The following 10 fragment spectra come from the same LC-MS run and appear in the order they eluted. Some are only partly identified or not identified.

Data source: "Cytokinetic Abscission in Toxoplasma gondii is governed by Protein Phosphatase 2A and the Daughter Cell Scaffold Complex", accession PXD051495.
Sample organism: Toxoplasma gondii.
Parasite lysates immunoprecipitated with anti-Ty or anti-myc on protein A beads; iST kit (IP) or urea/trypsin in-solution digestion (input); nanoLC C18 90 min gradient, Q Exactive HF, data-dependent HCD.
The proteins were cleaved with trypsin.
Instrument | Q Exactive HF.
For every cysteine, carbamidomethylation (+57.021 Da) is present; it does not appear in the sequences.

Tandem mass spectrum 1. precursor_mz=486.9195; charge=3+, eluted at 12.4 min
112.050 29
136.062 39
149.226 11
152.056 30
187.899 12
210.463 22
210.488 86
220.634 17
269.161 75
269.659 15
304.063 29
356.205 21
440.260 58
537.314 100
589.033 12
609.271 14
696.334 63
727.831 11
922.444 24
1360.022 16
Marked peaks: y4+ = 440.260, y4++ = 220.634, y5+ +P = 537.314, y5++ = 269.161, b3+ +AQR = 356.205, b6+ +PQD = 696.334, b8+ +PE = 922.444
Suggested sequence: AQRPQDPEPPAPR
Estimated probability: 90%
Precursor neutral mass: 1457.737 Da

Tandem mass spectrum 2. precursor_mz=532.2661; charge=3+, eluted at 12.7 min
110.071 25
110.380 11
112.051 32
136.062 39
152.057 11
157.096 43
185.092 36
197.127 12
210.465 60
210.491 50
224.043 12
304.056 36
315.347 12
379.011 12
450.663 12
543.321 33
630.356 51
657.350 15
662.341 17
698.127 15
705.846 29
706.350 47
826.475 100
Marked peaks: y5+ = 543.321, y6+ +S = 630.356, y8+ +PV = 826.475, y13++ = 662.341, y14++ +S = 705.846, b2+ +SP = 185.092, a2+ = 157.096, internal PV = 197.127, Imm-H = 110.071, y14++ 13C = 706.350
Suggested sequence: SPSSEGSHPVSPATVR
Estimated probability: 90%
Precursor neutral mass: 1593.776 Da

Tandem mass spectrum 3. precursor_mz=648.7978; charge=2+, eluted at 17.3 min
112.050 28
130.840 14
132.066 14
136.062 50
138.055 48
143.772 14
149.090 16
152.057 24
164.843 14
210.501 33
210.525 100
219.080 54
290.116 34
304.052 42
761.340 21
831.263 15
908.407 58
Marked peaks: y6+ = 761.340, y7+ +F = 908.407, b2+ +AM[Oxidation] = 219.080, b3+ +A = 290.116
Suggested sequence: AM[Oxidation]AVFDENQQK
Estimated probability: 90%
Precursor neutral mass: 1295.581 Da

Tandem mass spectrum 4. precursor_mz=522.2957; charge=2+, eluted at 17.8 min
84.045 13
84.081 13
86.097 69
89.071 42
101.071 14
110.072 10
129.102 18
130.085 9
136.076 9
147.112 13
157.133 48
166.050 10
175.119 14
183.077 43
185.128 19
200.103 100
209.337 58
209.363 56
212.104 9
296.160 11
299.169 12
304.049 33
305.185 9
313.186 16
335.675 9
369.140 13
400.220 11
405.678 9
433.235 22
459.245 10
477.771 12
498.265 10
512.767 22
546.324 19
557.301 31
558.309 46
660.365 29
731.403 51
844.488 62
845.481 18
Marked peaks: y1+ +K = 147.112, y3+ +AS = 305.185, y4+ +Q = 433.235, y5+ +I = 546.324, y6+ +N = 660.365, y7+ +A = 731.403, y8+ +L = 844.488, b2+ +AQ = 200.103, b3+ +L = 313.186, b5+ +AN = 498.265, y1-H2O+ = 129.102, y1-NH3+ = 130.085, y9-H2O++ = 477.771, b2-NH3+ = 183.077, b3-NH3+ = 296.160, internal LA-CO = 157.133, internal LA = 185.128, internal LAN = 299.169, internal IQAS = 400.220, Imm-Q-NH3 = 84.045, Imm-K-NH3 = 84.081, Imm-L/I = 86.097, Imm-Q = 101.071
Suggested sequence: AQLANIQASK
Estimated probability: 99%
Precursor neutral mass: 1042.577 Da

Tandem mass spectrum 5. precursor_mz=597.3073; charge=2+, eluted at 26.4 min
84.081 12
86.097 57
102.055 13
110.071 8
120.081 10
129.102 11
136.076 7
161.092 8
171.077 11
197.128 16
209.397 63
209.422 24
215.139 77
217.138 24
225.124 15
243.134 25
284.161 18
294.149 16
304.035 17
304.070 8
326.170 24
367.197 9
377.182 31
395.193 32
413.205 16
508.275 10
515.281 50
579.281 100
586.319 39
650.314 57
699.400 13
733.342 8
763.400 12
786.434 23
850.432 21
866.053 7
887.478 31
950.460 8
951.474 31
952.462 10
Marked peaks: y2+ +M[Oxidation]K = 294.149, y3+ +T = 395.193, y5+ +PS = 579.281, y6+ +A = 650.314, y7+ +L = 763.400, y8+ +S = 850.432, y9+ +T = 951.474, b2+ +EL = 243.134, y1-H2O+ = 129.102, y3-H2O+ = 377.182, y5-CH4SO+ = 515.281, y6-CH4SO+ = 586.319, y7-CH4SO+ = 699.400, y8-CH4SO+ = 786.434, y9-CH4SO+ = 887.478, b2-H2O+ = 225.124, b3-H2O+ = 326.170, b4-H2O+ = 413.205, a1+ = 102.055, a2+ = 215.139, Imm-K-NH3 = 84.081, Imm-L/I = 86.097
Suggested sequence: ELTSLAPSTM[Oxidation]K
Estimated probability: 99%
Precursor neutral mass: 1192.600 Da

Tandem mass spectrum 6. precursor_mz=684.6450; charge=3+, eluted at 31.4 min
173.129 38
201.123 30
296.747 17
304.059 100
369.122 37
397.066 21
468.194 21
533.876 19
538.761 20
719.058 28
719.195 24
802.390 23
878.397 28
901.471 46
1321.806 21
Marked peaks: y9++ = 538.761, b2+ +SL = 201.123, a2+ = 173.129
Suggested sequence: SLSLESDEDTGEDRPM[Oxidation]VR
Estimated probability: 60%
Other candidates: anything else (confidence 40%)
Precursor neutral mass: 2050.913 Da

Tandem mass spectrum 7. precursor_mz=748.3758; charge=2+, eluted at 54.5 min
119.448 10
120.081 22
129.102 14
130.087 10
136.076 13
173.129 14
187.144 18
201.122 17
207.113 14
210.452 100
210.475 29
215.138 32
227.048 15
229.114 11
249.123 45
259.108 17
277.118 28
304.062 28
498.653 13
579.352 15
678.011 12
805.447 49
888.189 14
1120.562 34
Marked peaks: y5+ = 579.352, y7+ +PE = 805.447, y10+ +SNN = 1120.562, b2+ +EF = 277.118, y1-H2O+ = 129.102, y1-NH3+ = 130.087, y2-NH3+ = 201.122, b2-H2O+ = 259.108, a2+ = 249.123, internal TL-CO = 187.144, internal TL = 215.138, Imm-F = 120.081
Suggested sequence: EFVSNNPEFTLAK
Estimated probability: 90%
Precursor neutral mass: 1494.737 Da

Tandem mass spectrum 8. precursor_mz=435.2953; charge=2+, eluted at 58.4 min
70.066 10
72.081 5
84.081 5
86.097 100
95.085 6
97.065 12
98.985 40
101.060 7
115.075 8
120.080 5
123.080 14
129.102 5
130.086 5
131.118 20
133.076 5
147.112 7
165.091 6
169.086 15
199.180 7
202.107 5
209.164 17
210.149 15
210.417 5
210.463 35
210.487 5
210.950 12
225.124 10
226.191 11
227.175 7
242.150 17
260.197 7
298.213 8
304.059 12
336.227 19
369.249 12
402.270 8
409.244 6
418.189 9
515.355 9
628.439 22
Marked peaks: y1+ +K = 147.112, y2+ +I = 260.197, y4+ +AA = 402.270, y5+ +L = 515.355, y6+ +L = 628.439, b2+ +LQ = 242.150, y1-H2O+ = 129.102, y1-NH3+ = 130.086, b2-NH3+ = 225.124, internal LLA = 298.213, internal LLAA = 369.249, Imm-K-NH3 = 84.081, Imm-L/I = 86.097
Suggested sequence: LQLLAAIK
Estimated probability: 99%
Precursor neutral mass: 868.576 Da

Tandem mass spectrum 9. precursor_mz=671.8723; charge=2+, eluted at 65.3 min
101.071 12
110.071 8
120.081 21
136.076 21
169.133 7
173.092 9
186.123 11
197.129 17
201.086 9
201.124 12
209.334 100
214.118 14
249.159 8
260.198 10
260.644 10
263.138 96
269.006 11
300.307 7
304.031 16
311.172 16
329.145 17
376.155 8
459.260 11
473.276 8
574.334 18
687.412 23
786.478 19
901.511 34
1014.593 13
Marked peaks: y4+ = 473.276, y5+ +T = 574.334, y6+ +L = 687.412, y7+ +V = 786.478, y8+ +D = 901.511, y9+ +L = 1014.593, b2+ +AE = 201.086, b3+ +Q = 329.145, a2+ = 173.092, Imm-Q = 101.071
Suggested sequence: AEQLDVLTQLGR
Estimated probability: 99%
Precursor neutral mass: 1341.730 Da

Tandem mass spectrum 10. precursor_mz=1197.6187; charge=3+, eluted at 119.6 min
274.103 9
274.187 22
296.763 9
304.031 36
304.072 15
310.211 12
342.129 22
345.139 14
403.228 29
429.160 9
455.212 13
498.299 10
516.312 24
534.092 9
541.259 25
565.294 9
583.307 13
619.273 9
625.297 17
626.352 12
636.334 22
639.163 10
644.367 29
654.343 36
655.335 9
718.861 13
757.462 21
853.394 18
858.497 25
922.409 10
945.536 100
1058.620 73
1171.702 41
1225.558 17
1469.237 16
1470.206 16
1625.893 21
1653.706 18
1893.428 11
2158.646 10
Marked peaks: y2+ +VR = 274.187, y3+ +E = 403.228, y4+ +I = 516.312, y5+ +Q = 644.367, y6+ +L = 757.462, y7+ +T = 858.497, y8+ +S = 945.536, y9+ +L = 1058.620, y10+ +L = 1171.702, y14+ = 1625.893, y28++ = 1469.237, b3+ +SAD = 274.103, b4+ +A = 345.139, b6+ +PV = 541.259, b7+ +L = 654.343, y4-H2O+ = 498.299, y5-H2O+ = 626.352, b7-H2O+ = 636.334, internal PVL = 310.211, internal PED = 342.129, internal DSPE = 429.160, internal PEDL = 455.212
Suggested sequence: SADAPVLPGQGLGDLDSVADSPEDLLLSTLQIEVR
Estimated probability: 90%
Precursor neutral mass: 3589.834 Da